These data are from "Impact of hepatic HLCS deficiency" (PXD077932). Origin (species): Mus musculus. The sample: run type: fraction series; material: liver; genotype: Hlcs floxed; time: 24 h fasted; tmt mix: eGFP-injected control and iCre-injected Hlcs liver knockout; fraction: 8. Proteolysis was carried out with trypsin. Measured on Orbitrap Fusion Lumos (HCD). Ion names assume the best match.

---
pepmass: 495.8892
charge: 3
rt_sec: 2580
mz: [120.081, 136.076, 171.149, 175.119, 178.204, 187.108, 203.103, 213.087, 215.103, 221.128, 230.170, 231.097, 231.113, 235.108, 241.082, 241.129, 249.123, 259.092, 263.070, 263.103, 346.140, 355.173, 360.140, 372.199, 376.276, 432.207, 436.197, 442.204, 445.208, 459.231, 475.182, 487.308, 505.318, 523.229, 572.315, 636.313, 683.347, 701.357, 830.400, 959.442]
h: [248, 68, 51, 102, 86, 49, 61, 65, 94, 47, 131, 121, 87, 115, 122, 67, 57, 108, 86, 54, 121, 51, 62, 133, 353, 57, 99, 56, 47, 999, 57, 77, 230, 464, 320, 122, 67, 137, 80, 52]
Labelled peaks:
| m/z | ion |
|---|---|
| 175.119 | y1 +R |
| 436.197 | y3 +NM[Oxidation] |
| 523.229 | y4 +S |
| 636.313 | y5 +I |
| 215.103 | b2 +VD |
| 372.199 | y3-CH4SO |
| 459.231 | y4-CH4SO |
| 572.315 | y5-CH4SO |
| 701.357 | y6-CH4SO |
| 830.400 | y7-CH4SO |
| 959.442 | y8-CH4SO |
| 445.208 | b4-H2O |
| 187.108 | a2 |
| 360.140 | internal TEE |
| 120.081 | imm(F) |
First choice: VDFTEEEISNM[Oxidation]R
Confidence: 0.90
PTMs: oxidation on M11
Molecular formula: C61H96N16O25S
Monoisotopic mass: 1484.6453 Da
Mass error: +0.3 ppm
Cleavages seen: 5 of 11
Source protein: Ras GTPase-activating-like protein IQGAP2 (Iqgap2, Q3UQ44)
Protein's organism: Mus musculus
Measured neutral mass: 1484.646 Da
Order not fixed by the main ion series: V1-D2, F3-E7, N10-M11